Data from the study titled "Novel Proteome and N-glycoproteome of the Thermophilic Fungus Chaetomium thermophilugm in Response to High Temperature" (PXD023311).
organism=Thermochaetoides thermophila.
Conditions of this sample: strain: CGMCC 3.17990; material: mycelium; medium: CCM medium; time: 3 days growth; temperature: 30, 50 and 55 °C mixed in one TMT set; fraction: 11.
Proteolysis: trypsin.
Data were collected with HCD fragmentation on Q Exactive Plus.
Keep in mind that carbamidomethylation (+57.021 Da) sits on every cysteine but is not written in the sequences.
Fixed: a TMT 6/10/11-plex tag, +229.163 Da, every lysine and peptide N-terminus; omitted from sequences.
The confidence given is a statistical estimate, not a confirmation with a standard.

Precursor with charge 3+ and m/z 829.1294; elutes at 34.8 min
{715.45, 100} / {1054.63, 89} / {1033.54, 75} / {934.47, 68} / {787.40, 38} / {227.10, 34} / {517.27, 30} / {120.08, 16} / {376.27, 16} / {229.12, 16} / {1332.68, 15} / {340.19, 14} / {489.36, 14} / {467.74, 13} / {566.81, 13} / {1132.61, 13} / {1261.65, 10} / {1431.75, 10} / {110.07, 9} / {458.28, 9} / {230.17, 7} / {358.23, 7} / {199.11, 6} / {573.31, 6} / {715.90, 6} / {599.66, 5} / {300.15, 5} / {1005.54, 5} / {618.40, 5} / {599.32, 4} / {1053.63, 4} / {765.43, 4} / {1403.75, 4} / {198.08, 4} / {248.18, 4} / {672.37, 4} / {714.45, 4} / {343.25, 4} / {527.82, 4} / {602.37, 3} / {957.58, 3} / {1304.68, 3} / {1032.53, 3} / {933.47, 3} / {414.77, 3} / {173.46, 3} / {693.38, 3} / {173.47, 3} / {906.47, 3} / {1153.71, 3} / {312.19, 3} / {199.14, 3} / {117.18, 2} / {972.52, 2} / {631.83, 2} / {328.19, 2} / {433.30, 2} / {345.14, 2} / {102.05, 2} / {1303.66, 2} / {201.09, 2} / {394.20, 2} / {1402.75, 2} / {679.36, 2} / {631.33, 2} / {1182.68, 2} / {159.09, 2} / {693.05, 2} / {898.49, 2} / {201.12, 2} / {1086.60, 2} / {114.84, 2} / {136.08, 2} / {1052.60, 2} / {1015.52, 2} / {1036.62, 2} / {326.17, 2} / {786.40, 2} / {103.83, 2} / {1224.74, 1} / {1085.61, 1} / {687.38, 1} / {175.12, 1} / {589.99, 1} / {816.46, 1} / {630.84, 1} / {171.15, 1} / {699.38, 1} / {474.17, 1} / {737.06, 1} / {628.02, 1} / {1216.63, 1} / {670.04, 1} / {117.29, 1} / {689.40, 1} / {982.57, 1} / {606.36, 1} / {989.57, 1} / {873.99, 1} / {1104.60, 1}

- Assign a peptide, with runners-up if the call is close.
  LN(+0.98)DVDFVVEAVPEIPELK 99%

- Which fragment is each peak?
  102.05 is E immonium, 120.08 is F immonium, 171.15 is int. VV-CO, 199.11 is int. PE-CO, 199.14 is int. VV, 201.09 is int. EA, 201.12 is int. VE-CO, 227.10 is int. PE, 229.12 is int. VE, 230.17 is whole tag, 300.15 is int. VEA, 326.17 is int. VPE, 328.19 is int. VVE, 340.19 is int. PEI, 343.25 is b1, 358.23 is y4²⁺, 376.27 is y1, 414.77 is y5²⁺, 458.28 is b2, 489.36 is y2, 527.82 is y7²⁺, 573.31 is b3, 618.40 is y3, 672.37 is b4, 679.36 is int. PEIPEL, 715.45 is y4, 787.40 is b5, 906.47 is a6, 934.47 is b6, 957.58 is y6, 1005.54 is y16-H2O²⁺, 1015.52 is b7-H2O, 1033.54 is b7, 1036.62 is y7-H2O, 1054.63 is y7, 1104.60 is a8, 1132.61 is b8, 1153.71 is y8, 1224.74 is y9, 1261.65 is b9, 1304.68 is a10, 1332.68 is b10, 1403.75 is a11, 1431.75 is b11

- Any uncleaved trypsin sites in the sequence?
  Zero.

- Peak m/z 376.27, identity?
  Identity of m/z 376.27: y1 - the last residue (K), charge 1+.